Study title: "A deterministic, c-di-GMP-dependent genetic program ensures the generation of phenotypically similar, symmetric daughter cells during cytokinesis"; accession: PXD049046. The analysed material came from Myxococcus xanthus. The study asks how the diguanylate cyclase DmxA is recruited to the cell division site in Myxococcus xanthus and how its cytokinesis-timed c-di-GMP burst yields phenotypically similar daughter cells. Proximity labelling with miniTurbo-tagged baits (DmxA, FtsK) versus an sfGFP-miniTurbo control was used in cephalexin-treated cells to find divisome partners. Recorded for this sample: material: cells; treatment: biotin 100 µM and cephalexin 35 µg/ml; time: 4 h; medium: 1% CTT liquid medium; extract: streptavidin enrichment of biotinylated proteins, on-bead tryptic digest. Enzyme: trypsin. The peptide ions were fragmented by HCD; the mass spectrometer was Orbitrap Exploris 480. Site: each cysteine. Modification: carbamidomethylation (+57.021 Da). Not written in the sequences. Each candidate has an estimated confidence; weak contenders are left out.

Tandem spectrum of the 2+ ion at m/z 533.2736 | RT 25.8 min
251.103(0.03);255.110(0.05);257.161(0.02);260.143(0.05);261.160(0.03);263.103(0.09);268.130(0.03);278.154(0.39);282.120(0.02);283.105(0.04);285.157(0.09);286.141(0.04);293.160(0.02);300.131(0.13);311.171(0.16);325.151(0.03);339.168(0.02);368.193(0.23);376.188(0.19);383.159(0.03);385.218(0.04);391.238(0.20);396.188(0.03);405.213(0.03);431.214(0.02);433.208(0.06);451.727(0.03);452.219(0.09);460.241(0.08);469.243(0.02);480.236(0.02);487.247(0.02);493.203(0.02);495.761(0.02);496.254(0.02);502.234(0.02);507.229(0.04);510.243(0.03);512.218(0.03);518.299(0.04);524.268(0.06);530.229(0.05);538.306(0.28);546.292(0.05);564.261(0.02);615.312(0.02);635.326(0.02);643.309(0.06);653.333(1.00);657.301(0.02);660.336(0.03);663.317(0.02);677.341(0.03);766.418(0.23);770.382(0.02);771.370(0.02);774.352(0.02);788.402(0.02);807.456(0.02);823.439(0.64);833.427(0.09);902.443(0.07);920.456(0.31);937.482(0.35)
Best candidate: GANGIDFLMK
Conf.: firm, 99%
Modified residues: none
Chemical formula: C47H76N12O14S
Calculated mass: 1064.5325 Da
Error: +0.2 ppm
Bonds covered: 7 of 9
Measured neutral mass: 1064.533 Da
Order taken from the database: G1-A2, M9-K10
Peak assignments: 260.143: y2-H2O | 261.160: int(FL) | 263.103: int(DF) | 278.154: y2 | 282.120: b4-H2O | 283.105: b4-NH3 | 285.157: int(NGI) | 286.141: int(GID) | 300.131: b4 | 376.188: int(IDF) | 391.238: y3 | 396.188: b5-NH3 | 433.208: int(GIDF) | 460.241: y8-H2O 2+ | 469.243: y8 2+ | 495.761: y9-H2O 2+ | 496.254: y9-NH3 2+ | 507.229: int(DFLM) | 524.268: p-H2O 2+ | 538.306: y4 | 635.326: y5-H2O | 653.333: y5 | 657.301: b7-H2O | 766.418: y6 | 770.382: b8-H2O | 771.370: b8-NH3 | 788.402: b8 | 823.439: y7 | 920.456: y8-NH3 | 937.482: y8